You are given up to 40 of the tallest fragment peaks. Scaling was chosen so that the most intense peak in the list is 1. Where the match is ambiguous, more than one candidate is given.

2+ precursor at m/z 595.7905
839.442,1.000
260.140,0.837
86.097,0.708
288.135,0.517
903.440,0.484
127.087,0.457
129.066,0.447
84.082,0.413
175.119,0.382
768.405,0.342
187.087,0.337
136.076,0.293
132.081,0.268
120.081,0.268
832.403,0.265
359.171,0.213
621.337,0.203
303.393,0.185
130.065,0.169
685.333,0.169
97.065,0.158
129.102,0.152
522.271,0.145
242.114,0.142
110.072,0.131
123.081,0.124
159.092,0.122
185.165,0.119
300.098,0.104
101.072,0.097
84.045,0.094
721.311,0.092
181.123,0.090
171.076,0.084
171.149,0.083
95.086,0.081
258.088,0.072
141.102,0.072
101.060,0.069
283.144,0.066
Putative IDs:
1. TWAFYTM(+15.99)VR (almost certain)
Intensity explained: 52%
Cleavages seen: 5 of 8
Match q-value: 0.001
From protein: Valine--tRNA ligase (valS, Q6LZP0)
Position in protein: 494-502
Organism: Methanococcus maripaludis
Interpreted peaks:
imm. F	120.081
imm. Y	136.076
imm. W	159.092
y1	175.119
a2	260.140
b2	288.135
b3	359.171
y4	522.271
y5-64	621.337
y5	685.333
y6-64	768.405
y6	832.403
y7-64	839.442
y7	903.440

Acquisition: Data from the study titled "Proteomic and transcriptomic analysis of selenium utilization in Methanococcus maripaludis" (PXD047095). Sampled organism(s): Methanococcus maripaludis. Experimental condition: strain: JJ (DSM 2067); genome: CP026606; material: cells; medium: McSe medium. The peptides result from digestion with trypsin. Precursors were fragmented using HCD; instrument: Q Exactive.